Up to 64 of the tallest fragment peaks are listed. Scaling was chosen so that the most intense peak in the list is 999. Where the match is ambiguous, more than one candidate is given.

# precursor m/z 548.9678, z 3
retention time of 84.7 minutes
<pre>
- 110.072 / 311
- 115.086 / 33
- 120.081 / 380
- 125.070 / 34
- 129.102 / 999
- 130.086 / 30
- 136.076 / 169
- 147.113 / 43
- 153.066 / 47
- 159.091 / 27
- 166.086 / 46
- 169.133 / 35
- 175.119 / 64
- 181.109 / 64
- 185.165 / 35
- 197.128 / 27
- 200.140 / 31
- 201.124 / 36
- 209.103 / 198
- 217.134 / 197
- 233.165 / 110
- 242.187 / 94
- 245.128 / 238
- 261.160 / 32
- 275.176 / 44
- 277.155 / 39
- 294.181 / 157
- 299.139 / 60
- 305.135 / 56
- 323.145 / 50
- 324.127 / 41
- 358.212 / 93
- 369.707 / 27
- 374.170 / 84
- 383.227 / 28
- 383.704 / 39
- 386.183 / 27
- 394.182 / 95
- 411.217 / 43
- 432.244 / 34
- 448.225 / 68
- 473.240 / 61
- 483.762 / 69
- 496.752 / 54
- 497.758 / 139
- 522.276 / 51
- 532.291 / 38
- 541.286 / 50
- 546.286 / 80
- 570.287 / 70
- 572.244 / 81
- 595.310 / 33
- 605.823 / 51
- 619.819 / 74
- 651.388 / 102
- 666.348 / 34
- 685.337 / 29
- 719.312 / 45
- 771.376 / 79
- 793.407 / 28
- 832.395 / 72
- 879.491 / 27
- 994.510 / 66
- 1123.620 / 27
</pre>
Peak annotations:
y1 +F 166.09
y2 +K 294.18
y5 +PFL 651.39
y7 +EV 879.49
y9 +PF 1123.62
b2 +HA 209.10
b3 +N 323.15
b4 +A 394.18
b5 +K 522.28
b7²⁺ +PF 383.70
b8²⁺ +E 448.23
b9 +V 994.51
b9²⁺ 497.76
b10²⁺ +P 546.29
b11²⁺ +F 619.82
y2-NH3 277.16
b3-H2O 305.14
a2 181.11
int. PFL 358.21
int. PFE 374.17
int. PFEV 473.24
imm. H 110.07
imm. F 120.08
ID: HANAKPFEVPFLKF, probability 0.99
Theoretical neutral mass: 1643.8824 Da; Explained intensity: 41%; Cleavages seen: 11 of 13; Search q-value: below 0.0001; Protein's organism: Homo sapiens

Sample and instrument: Taxonomy: Homo sapiens. The sample: strain: LN308 glioblastoma cell line; material: conditioned medium (secretome); medium: serum-free DMEM; extract: ethanol-precipitated proteins, tryptic digest. Digest: trypsin. The spectra come from Q Exactive, and fragmentation was by HCD.